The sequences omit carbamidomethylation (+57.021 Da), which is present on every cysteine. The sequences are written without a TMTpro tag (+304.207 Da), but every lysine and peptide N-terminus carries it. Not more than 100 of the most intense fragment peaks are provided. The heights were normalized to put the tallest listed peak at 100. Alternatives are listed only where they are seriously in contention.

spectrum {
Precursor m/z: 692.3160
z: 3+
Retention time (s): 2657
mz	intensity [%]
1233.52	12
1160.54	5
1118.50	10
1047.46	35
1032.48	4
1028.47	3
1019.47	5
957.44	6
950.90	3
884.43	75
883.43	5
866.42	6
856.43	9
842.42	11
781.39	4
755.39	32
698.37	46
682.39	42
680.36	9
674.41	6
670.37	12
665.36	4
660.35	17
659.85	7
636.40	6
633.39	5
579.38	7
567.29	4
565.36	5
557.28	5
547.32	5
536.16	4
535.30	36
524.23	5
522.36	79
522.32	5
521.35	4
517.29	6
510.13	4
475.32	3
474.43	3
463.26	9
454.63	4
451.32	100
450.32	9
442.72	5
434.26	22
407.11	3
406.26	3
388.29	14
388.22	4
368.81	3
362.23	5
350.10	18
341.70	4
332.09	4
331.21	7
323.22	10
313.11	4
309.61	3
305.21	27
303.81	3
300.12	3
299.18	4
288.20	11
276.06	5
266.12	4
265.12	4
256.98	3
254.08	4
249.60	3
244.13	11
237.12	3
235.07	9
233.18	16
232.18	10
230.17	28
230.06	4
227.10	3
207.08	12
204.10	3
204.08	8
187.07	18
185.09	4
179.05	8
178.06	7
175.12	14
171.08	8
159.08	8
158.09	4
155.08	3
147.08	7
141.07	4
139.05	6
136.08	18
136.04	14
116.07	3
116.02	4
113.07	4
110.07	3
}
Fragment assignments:
y1 +K: 451.32
y2 +A: 522.36
y3 +C: 682.39
y3(2+): 341.70
y4 +C: 842.42
y5 +D: 957.44
y6 +A: 1028.47
b1 +E: 434.26
b2 +T: 535.30
b3 +Y: 698.37
b4 +G: 755.39
b5 +E: 884.43
b6 +M(diox): 1047.46
b7 +A: 1118.50
b8 +D: 1233.52
y3-NH3: 665.36
b2-H2O: 517.29
b3-H2O: 680.36
b5-H2O: 866.42
a1: 406.26
a3: 670.37
a5: 856.43
a6: 1019.47
int(GE-CO): 159.08
int(GE): 187.07
int(M(diox)A-CO): 207.08
int(M(diox)A): 235.07
int(TY-CO): 237.12
int(TY): 265.12
int(DC): 276.06
int(GEM(diox)-H2O): 332.09
int(GEM(diox)): 350.10
int(M(diox)ADC): 510.13
immonium Y: 136.08
tag ion: 305.21
Peptide candidates: {"ETYGEM(diox)ADCCAK": "90%"}
Modified residues: dioxidation on M6 | Elemental formula: C72[13C]14H137N17[15N]4O31S3 | Explained intensity: 63% | Cleavages seen: 11 of 11 | From protein: Albumin (ALB, P02768) | Position in protein: 106-117 | Protein's organism: Homo sapiens | Neutral mass: 2073.926 Da

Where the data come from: The sample comes from Homo sapiens. The proteins underwent trypsin digestion. Instrument: Orbitrap Exploris 480; fragmentation: HCD.